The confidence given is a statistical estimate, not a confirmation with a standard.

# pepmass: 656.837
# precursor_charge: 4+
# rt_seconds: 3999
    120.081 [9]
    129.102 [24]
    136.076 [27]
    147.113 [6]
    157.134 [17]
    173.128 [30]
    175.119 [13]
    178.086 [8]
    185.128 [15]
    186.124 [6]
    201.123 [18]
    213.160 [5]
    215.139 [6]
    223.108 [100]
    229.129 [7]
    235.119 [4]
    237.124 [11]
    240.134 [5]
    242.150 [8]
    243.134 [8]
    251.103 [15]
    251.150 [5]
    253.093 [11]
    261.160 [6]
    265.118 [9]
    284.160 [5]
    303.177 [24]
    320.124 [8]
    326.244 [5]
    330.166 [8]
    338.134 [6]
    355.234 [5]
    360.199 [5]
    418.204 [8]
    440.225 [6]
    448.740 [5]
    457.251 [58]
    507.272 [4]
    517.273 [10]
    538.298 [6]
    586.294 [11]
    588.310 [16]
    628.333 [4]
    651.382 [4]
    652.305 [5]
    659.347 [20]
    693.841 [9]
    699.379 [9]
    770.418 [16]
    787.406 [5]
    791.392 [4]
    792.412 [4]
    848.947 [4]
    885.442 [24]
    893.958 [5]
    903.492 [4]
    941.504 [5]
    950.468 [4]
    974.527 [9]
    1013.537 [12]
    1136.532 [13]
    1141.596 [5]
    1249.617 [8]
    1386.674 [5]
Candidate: SYSLEYGKAELEIQKDALEPGQR
Confidence: secure
Other candidates: n/a
Mods: none; Chemical formula: C115H182N30O40; Calculated mass: 2623.3130 Da; Source protein: Adenine phosphoribosyltransferase (APRT, P07741); Protein positions: 100-122; Species: Homo sapiens; Neutral mass: 2623.319 Da; Residues the ladder does not order: S1-Y2, L4-Y6, G7-K8, A9-I13
Identified fragments: 136.076 (imm. Y) | 157.134 (AL-CO internal) | 173.128 (SL-CO internal) | 175.119 (y1) | 185.128 (AL internal) | 186.124 (GK internal) | 201.123 (SL internal) | 215.139 (LE-CO internal) | 223.108 (a2) | 229.129 (y4^2) | 242.150 (IQ internal) | 243.134 (LE internal) | 251.103 (b2) | 303.177 (y2) | 320.124 (b3-H2O) | 330.166 (SLE internal) | 338.134 (b3) | 360.199 (y3) | 440.225 (y4-NH3) | 457.251 (y4) | 507.272 (y9^2) | 586.294 (y5) | 699.379 (y6) | 770.418 (y7) | 848.947 (y15^2) | 885.442 (y8) | 941.504 (y17^2) | 1013.537 (y9) | 1141.596 (y10)

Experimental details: The material is from Homo sapiens. Conditions of this sample: clinical group: histologically normal; time: fetal; material: liver; extract: basic reversed-phase peptide fractionation; method: basic reversed-phase fractionation, LTQ Orbitrap Elite; fraction: 21. The experiment used HCD for fragmentation.